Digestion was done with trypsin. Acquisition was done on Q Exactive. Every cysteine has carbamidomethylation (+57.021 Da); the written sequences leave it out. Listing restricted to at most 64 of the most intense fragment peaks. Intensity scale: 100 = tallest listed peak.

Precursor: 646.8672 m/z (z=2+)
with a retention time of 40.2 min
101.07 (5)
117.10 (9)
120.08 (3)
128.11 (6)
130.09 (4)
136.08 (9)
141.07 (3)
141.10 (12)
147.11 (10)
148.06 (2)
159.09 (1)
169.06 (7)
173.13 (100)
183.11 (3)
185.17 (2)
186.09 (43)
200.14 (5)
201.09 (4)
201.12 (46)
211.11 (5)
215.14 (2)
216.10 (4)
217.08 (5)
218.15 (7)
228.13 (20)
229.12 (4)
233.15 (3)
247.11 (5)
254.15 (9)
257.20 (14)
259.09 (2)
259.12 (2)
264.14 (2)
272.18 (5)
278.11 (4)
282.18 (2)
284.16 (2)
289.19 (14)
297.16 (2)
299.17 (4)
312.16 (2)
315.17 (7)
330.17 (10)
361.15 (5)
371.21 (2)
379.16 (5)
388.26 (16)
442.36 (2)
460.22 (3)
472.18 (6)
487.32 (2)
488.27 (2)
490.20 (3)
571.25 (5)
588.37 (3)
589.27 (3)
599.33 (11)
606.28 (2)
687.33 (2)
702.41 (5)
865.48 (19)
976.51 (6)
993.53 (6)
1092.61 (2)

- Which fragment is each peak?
  147.11 [y1 +K], 218.15 [y2 +A], 289.19 [y3 +A], 388.26 [y4 +V], 487.32 [y5 +V], 588.37 [y6 +T], 702.41 [y7 +N], 865.48 [y8 +Y], 993.53 [y9 +Q], 1092.61 [y10 +V], 201.12 [b2 +SI], 130.09 [y1-NH3], 200.14 [y2-H2O], 976.51 [y9-NH3], 488.27 [y9-H2O++], 183.11 [b2-H2O], 282.18 [b3-H2O], 173.13 [a2], 216.10 [internal NT], 228.13 [internal VQ], 278.11 [internal YN], 297.16 [internal NTV-H2O], 315.17 [internal NTV], 361.15 [internal YNT-H2O], 379.16 [internal YNT], 101.07 [imm(Q)], 136.08 [imm(Y)]

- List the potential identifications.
  SIVQYNTVVAAK
P(correct): 99%